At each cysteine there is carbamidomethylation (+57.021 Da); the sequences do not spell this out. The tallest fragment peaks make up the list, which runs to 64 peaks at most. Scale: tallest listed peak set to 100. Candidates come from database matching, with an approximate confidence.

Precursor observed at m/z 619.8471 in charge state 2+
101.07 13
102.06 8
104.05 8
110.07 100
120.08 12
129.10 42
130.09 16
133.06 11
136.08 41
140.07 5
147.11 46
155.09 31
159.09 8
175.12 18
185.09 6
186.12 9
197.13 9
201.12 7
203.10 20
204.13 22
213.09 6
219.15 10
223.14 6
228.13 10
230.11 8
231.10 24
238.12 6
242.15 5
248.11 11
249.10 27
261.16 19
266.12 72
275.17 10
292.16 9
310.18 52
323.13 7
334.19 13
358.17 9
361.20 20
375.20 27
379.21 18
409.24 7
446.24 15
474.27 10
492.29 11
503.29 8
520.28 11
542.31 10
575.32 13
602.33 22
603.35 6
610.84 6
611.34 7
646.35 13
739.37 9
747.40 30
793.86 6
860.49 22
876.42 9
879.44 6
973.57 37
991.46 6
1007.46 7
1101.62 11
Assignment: HQLITATVNGGK (prob. 0.99)
Mods: none; Calculated mass: 1237.6779 Da; Error: +1.4 ppm; Intensity explained: 58%; Backbone bonds with an ion: 11 of 11; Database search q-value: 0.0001; Precursor neutral mass: 1237.680 Da; Residues whose order the peaks leave open: none
Peak annotations:
y1: 147.11
y2: 204.13
y3: 261.16
y4: 375.20
y5: 474.27
y6: 575.32
y7: 646.35
y8: 747.40
y9: 860.49
y10: 973.57
y11: 1101.62
b2: 266.12
b3: 379.21
b4: 492.29
y1-H2O: 129.10
y1-NH3: 130.09
y2-H2O: 186.12
y4-NH3: 358.17
y11-H2O^2+: 542.31
b2-H2O: 248.11
b2-NH3: 249.10
b3-H2O: 361.20
parent-H2O^2+: 610.84
internal-TV: 201.12
internal-QL: 242.15
Q immonium: 101.07
H immonium: 110.07

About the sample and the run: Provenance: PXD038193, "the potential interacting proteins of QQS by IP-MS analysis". Species: Arabidopsis thaliana. Digestion: trypsin. Note that the data were acquired on LTQ with HCD fragmentation.